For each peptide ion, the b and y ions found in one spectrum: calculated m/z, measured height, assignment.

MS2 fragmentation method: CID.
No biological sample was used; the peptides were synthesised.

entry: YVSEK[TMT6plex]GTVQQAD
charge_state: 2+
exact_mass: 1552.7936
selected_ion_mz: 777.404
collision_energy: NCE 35
peak_mz: [263.139, 333.140, 350.171, 447.250, 461.199, 479.214, 538.301, 547.308, 560.267, 602.822, 611.337, 646.338, 661.315, 675.367, 695.872, 710.885, 718.337, 836.472, 893.493, 994.541, 1075.594, 1093.609, 1204.637, 1221.668, 1291.669]
rel_int: [1, 4, 2, 4, 19, 2, 3, 6, 10, 24, 5, 49, 34, 79, 12, 100, 34, 27, 8, 19, 15, 95, 4, 35, 3]
ann: ["b2", "y3", "b3", "b6^2+", "y4", "b4", "y8^2+", "b8^2+", "y5", "y9^2+", "b9^2+", "y10^2+", "y6", "b10^2+", "y11^2+", "b11^2+", "y7", "b5", "b6", "b7", "y8", "b8", "y9", "b9", "y10"]

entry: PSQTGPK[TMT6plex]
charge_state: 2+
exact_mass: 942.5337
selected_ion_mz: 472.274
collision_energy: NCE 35
peak_mz: [185.092, 313.151, 316.202, 376.276, 380.232, 414.198, 423.748, 530.350, 568.273, 631.398, 759.456, 846.488]
rel_int: [7, 37, 10, 49, 26, 62, 23, 100, 4, 86, 10, 4]
ann: ["b2", "b3", "y4^2+", "y1", "y5^2+", "b4", "y6^2+", "y3", "b6", "y4", "y5", "y6"]

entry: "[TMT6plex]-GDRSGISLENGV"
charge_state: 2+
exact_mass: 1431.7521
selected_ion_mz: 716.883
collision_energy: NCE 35
peak_mz: [287.192, 289.151, 402.219, 408.232, 451.748, 508.290, 516.278, 531.277, 558.320, 572.812, 573.791, 618.309, 629.833, 645.352, 658.344, 702.373, 788.415, 815.457, 875.447, 902.489, 1015.573, 1031.548, 1144.616, 1146.575, 1258.659]
rel_int: [2, 3, 32, 2, 10, 17, 5, 1, 20, 100, 2, 3, 93, 9, 82, 12, 2, 12, 2, 5, 12, 41, 15, 2, 5]
ann: ["b1", "y3", "b2", "b6^2+", "b7^2+", "b8^2+", "y10^2+", "y5", "b3", "b9^2+", "y11^2+", "y6", "b10^2+", "b4", "b11^2+", "b5", "y8", "b6", "y9", "b7", "b8", "y10", "b9", "y11", "b10"]

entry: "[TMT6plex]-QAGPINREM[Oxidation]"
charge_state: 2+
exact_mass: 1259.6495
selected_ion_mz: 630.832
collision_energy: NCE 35
peak_mz: [295.096, 358.229, 388.192, 429.266, 451.197, 452.221, 483.788, 486.287, 548.309, 565.240, 583.340, 696.424, 775.377, 810.467, 832.398, 903.435, 966.568, 1095.611]
rel_int: [3, 45, 2, 32, 11, 8, 38, 30, 100, 14, 11, 42, 18, 15, 39, 50, 3, 3]
ann: ["y2", "b1", "y6^2+", "b2", "y3", "y8^2+", "b7^2+", "b3", "b8^2+", "y4", "b4", "b5", "y6", "b6", "y7", "y8", "b7", "b8"]

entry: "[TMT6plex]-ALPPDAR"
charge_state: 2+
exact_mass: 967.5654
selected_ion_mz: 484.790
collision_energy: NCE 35
peak_mz: [175.119, 246.156, 301.207, 414.291, 458.236, 511.344, 555.289, 668.373, 723.424, 794.461]
rel_int: [8, 83, 6, 22, 2, 2, 7, 3, 100, 4]
ann: ["y1", "y2", "b1", "b2", "y4", "b3", "y5", "y6", "b5", "b6"]

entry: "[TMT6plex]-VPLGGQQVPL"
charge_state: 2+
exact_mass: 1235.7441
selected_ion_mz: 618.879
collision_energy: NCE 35
peak_mz: [229.155, 328.223, 329.239, 539.375, 596.397, 781.477, 908.520, 909.536, 1008.604]
rel_int: [46, 2, 7, 3, 4, 1, 8, 8, 100]
ann: ["y2", "y3", "b1", "b3", "b4", "b6", "y9", "b7", "b8"]

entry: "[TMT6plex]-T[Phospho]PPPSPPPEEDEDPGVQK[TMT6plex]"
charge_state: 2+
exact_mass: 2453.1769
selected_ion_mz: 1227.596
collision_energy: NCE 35
peak_mz: [376.276, 411.184, 504.334, 603.403, 757.477, 784.886, 789.375, 833.412, 872.504, 925.454, 973.981, 983.480, 1001.547, 1022.507, 1116.573, 1209.575, 1245.616, 1453.645, 1568.764, 1582.688, 1665.817, 1697.714, 1849.902, 1851.789, 1946.954]
rel_int: [1, 12, 2, 1, 59, 1, 5, 11, 3, 6, 7, 1, 5, 100, 3, 3, 1, 2, 1, 1, 12, 11, 1, 1, 2]
ann: ["y1", "b1", "y2", "y3", "y5", "y12^2+", "b5", "y13^2+", "y6", "y15^2+", "y16^2+", "b7", "y7", "y17^2+", "y8", "b9", "y9", "b11", "y12", "b12", "y13", "b13", "y15", "b15", "y16"]

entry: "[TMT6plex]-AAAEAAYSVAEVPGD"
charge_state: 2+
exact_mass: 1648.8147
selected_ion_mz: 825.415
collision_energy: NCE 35
peak_mz: [288.119, 301.207, 387.187, 443.282, 516.230, 572.324, 587.267, 643.361, 686.336, 714.398, 773.368, 877.462, 936.431, 964.494, 1063.562, 1078.505, 1134.599, 1263.642, 1362.710]
rel_int: [41, 2, 9, 1, 3, 2, 7, 3, 3, 10, 7, 7, 1, 4, 7, 2, 3, 12, 100]
ann: ["y3", "b1", "y4", "b3", "y5", "b4", "y6", "b5", "y7", "b6", "y8", "b7", "y9", "b8", "b9", "y11", "b10", "b11", "b12"]

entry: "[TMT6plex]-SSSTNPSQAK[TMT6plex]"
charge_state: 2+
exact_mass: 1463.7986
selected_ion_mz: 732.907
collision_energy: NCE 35
peak_mz: [317.202, 376.276, 404.234, 447.313, 491.266, 531.293, 574.809, 575.371, 592.314, 662.403, 706.357, 759.456, 803.410, 873.499, 890.442, 974.547, 1018.500, 1061.579, 1089.537, 1148.611]
rel_int: [7, 36, 14, 54, 18, 4, 11, 14, 18, 14, 100, 100, 11, 39, 11, 21, 25, 18, 18, 21]
ann: ["b1", "y1", "b2", "y2", "b3", "y8^2+", "y9^2+", "y3", "b4", "y4", "b5", "y5", "b6", "y6", "b7", "y7", "b8", "y8", "b9", "y9"]

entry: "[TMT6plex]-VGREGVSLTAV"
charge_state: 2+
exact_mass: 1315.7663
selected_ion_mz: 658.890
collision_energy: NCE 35
peak_mz: [290.171, 329.239, 364.716, 414.250, 457.766, 514.309, 542.361, 564.832, 600.351, 671.404, 827.494, 914.526, 988.542, 1027.610, 1128.657, 1199.695]
rel_int: [1, 5, 2, 4, 13, 23, 26, 77, 100, 4, 5, 3, 12, 10, 4, 1]
ann: ["y3", "b1", "b5^2+", "b6^2+", "b7^2+", "b8^2+", "b3", "b9^2+", "b10^2+", "b4", "b6", "b7", "y10", "b8", "b9", "b10"]

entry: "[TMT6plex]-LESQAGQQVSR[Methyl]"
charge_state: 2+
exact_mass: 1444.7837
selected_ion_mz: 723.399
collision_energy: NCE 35
peak_mz: [276.167, 316.180, 343.254, 344.690, 375.235, 444.238, 472.297, 487.754, 503.294, 552.276, 559.329, 631.352, 687.387, 688.374, 758.425, 759.411, 815.446, 887.469, 943.505, 974.501, 1071.563, 1103.544, 1170.632, 1257.664]
rel_int: [5, 5, 31, 8, 5, 14, 84, 3, 7, 3, 26, 8, 71, 57, 57, 61, 25, 20, 47, 100, 34, 74, 28, 34]
ann: ["y2", "y5^2+", "b1", "y6^2+", "y3", "y8^2+", "b2", "y9^2+", "y4", "y10^2+", "b3", "y5", "b4", "y6", "b5", "y7", "b6", "y8", "b7", "y9", "b8", "y10", "b9", "b10"]